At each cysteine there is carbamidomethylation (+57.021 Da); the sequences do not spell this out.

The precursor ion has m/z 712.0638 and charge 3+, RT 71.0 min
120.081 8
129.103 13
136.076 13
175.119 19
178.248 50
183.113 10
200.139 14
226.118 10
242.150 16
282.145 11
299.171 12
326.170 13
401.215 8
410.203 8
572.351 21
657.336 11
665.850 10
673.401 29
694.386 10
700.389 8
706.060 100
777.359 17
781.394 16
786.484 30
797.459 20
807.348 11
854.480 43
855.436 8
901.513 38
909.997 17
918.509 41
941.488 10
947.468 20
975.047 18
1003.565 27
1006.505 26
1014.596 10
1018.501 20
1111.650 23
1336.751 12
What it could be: {"QGLQNTRPQPLDLTGINLR": "99%"}
Formula: C91H156N30O29 | Theoretical neutral mass: 2133.1654 Da | Bonds covered: 13 of 18 | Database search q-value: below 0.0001 | Measured neutral mass: 2133.170 Da | Order not shown by the fragments: T6-R7, P8-Q9, G15-L18
Ions assigned: 175.119 y1 | 572.351 y5 | 673.401 y6 | 786.484 y7 | 901.513 y8 | 1014.596 y9 | 1111.650 y10 | 1336.751 y12 | 797.459 y14^2 | 854.480 y15^2 | 918.509 y16^2 | 975.047 y17^2 | 1003.565 y18^2 | 299.171 b3 | 909.997 y16-17^2 | 282.145 b3-17 | 410.203 b4-17 | 781.394 b7-17 | 1006.505 b9-17 | 665.850 b12-18^2 | 706.060 precursor-18^3 | 226.118 int. PQ | 242.150 int. LQ | 326.170 int. PLD

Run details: Sample from Moorella thermoacetica ATCC 39073. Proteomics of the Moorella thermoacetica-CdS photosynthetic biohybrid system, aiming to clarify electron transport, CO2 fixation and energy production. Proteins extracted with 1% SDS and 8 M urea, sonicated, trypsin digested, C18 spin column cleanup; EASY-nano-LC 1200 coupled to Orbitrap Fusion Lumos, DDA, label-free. Sample details: strain: ATCC 39073. Enzyme used for proteolysis: trypsin. Instrument: Orbitrap Fusion Lumos; fragmentation: HCD.